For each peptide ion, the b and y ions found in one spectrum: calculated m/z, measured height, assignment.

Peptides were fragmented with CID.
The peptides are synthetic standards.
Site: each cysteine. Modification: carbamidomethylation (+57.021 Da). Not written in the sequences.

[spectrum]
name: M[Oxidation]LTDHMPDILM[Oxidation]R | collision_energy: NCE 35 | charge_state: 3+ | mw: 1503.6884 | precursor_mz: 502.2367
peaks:
175.119|3.0%[y1] 218.123|2.9%[y3^2+]
261.127|18.1%[b2] 274.665|6.1%[y4^2+]
307.634|2.4%[b5^2+] 322.154|6.3%[y2]
332.178|2.3%[y5^2+] 362.174|2.6%[b3]
373.154|46.9%[b6^2+] 380.705|40.2%[y6^2+]
421.680|6.1%[b7^2+] 435.238|18.6%[y3]
446.225|17.1%[y7^2+] 477.201|3.0%[b4]
479.194|12.4%[b8^2+] 514.754|3.7%[y8^2+]
535.736|5.8%[b9^2+] 548.323|16.1%[y4]
572.268|8.5%[y9^2+] 592.278|1.9%[b10^2+]
614.260|39.6%[b5] 622.792|62.1%[y10^2+]
663.349|6.3%[y5] 679.334|16.2%[y11^2+]
745.301|100.0%[b6] 760.402|67.4%[y6]
842.354|0.4%[b7] 891.443|3.7%[y7]
957.380|1.5%[b8] 1070.464|0.2%[b9]

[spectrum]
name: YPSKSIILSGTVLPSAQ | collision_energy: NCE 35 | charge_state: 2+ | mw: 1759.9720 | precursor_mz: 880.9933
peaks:
261.123|0.2%[b2] 305.146|0.4%[y3]
348.155|0.3%[b3] 402.198|60.3%[y4]
476.250|1.2%[b4] 515.282|20.0%[y5]
523.798|0.1%[b10^2+] 563.282|0.8%[b5]
574.322|0.4%[b11^2+] 614.351|1.6%[y6]
623.856|1.1%[b12^2+] 676.366|7.4%[b6]
680.398|1.2%[b13^2+] 707.419|0.9%[y14^2+]
715.398|1.8%[y7] 728.924|2.2%[b14^2+]
750.935|1.6%[y15^2+] 772.420|10.5%[y8]
772.440|10.5%[b15^2+] 789.451|26.2%[b7]
799.462|13.9%[y16^2+] 807.959|12.1%[b16^2+]
859.452|14.8%[y9] 902.535|22.7%[b8]
972.536|16.3%[y10] 989.567|15.5%[b9]
1046.588|2.6%[b10] 1085.620|5.7%[y11]
1147.636|5.6%[b11] 1198.704|0.4%[y12]
1246.704|27.0%[b12] 1285.736|1.0%[y13]
1359.788|100.0%[b13] 1413.831|0.9%[y14]
1456.841|0.3%[b14] 1500.863|0.9%[y15]
1543.873|1.3%[b15] 1597.916|0.1%[y16]
1614.910|2.4%[b16]

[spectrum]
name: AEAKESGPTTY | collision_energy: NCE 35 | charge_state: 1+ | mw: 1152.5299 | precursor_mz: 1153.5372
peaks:
384.177|1.6%[y3] 400.219|4.9%[b4]
481.229|5.6%[y4] 529.262|28.8%[b5]
538.251|5.8%[y5] 616.294|23.6%[b6]
625.283|5.9%[y6] 673.315|27.3%[b7]
754.325|19.2%[y7] 770.368|2.6%[b8]
871.416|15.2%[b9] 882.420|29.0%[y8]
953.457|100.0%[y9] 972.463|65.7%[b10]
1082.500|2.4%[y10]